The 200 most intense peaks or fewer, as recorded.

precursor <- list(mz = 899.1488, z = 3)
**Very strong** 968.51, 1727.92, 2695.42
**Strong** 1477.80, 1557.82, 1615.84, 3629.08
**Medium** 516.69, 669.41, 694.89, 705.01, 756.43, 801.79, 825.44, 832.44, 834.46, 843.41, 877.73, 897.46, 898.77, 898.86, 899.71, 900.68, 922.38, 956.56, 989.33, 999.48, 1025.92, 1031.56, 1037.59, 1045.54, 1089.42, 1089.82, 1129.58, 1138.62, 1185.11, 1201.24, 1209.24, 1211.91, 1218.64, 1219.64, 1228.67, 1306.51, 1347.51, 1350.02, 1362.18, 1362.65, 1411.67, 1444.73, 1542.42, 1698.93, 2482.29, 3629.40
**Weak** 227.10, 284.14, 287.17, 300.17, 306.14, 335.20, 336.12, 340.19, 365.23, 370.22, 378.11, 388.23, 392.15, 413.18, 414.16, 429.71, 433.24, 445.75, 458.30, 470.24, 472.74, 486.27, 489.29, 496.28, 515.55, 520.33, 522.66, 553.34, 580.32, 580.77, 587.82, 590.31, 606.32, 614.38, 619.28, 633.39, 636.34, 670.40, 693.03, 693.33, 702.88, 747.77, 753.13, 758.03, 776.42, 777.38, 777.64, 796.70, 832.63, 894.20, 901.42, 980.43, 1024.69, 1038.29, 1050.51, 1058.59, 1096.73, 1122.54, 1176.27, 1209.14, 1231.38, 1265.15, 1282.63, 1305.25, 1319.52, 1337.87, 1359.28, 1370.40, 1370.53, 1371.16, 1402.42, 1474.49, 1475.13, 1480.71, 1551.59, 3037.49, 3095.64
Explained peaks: 2695.42: precursor, 968.51: y9, 1727.92: b15, 1557.82: b13, 1477.80: y14, 1444.73: b12, 756.43: y7, 669.41: y6, 1218.64: b10, 832.44: y15++, 1138.62: y11, 834.46: b7, 1219.64: b10 M+1, 335.20: y6++, 340.19: internal PEL
Call: SLVHLHFPTWPELGLPDSPGNLLR (0.90)
Mods: none
Molecular formula: C126H191N33O33
Error: -1.3 ppm
Bond coverage: 8 of 23
From protein: Tyrosine-protein phosphatase non-receptor type 23 (Ptpn23, Q6PB44)

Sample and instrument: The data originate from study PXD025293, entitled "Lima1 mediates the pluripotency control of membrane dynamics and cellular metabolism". Species sampled: Mus musculus. Conditions of this sample: treatment: proximity-dependent biotinylation of Lima1 interactors; extract: anti-biotin antibody enrichment of biotinylated peptides. The enzyme used for digestion was trypsin. Measured on timsTOF Pro. Note that fragments of known charge are reported as if singly charged.